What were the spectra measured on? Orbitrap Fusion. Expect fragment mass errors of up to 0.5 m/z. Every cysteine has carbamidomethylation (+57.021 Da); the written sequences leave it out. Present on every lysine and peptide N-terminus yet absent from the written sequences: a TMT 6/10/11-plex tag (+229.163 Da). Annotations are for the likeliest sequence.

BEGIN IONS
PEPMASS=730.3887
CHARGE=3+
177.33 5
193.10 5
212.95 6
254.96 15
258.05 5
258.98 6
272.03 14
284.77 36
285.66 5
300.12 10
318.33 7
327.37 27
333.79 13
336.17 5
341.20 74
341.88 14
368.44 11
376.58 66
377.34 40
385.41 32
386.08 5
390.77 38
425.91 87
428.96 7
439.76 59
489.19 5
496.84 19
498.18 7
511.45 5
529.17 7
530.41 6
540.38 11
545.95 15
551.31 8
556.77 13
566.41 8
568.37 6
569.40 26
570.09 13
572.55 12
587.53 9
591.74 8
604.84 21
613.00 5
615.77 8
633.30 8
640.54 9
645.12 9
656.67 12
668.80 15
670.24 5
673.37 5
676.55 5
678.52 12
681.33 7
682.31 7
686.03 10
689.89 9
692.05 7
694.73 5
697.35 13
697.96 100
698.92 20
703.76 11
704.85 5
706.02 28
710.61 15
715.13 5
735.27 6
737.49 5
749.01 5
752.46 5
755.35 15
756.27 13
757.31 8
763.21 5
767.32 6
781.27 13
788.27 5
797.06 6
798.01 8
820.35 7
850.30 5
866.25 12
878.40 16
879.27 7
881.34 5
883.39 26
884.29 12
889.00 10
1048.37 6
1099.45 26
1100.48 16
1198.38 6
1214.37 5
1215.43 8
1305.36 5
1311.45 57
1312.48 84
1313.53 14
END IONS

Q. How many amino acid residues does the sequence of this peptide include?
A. Residue count: 17.

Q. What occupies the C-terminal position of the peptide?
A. R (arginine).

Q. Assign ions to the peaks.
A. 697.96 parent-H3PO4(3+), 341.20 b4-H3PO4(2+), 439.76 b5(2+) or b6-H3PO4(2+), 1311.45 y12, 284.77 b3-H3PO4(2+), 385.41 y3, 706.02 y13(2+), 883.39 y8, 1099.45 y10, 569.40 y5, 604.84 b9-H3PO4(2+), 496.84 b7-H3PO4(2+), 878.40 b5, 1100.48 y10 M+1, 545.95 b7(2+), 755.35 y7, 254.96 y2-NH3, 668.80 b10-H3PO4(2+), 272.03 y2, 333.79 b3(2+), 884.29 y8 M+1, 656.67 y12(2+), 540.38 b8-H3PO4(2+), 551.31 y5-H2O, 879.27 b5 M+1, 568.37 b3-H3PO4, 386.08 b1, 1214.37 y11

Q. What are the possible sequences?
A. RLS[Phospho]LVPDSEQGEAILPR - near certain

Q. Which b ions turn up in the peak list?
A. b1, b3, b5 and b7.

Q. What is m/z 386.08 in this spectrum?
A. m/z: 386.08 | Ion: b1 | Description: the first residue (R), charge 1+

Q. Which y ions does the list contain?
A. y2, y3, y5, y7, y8, y10, y11, y12 and y13.

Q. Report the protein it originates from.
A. Cystic fibrosis transmembrane conductance regulator (CFTR, P13569), residues 735 to 751.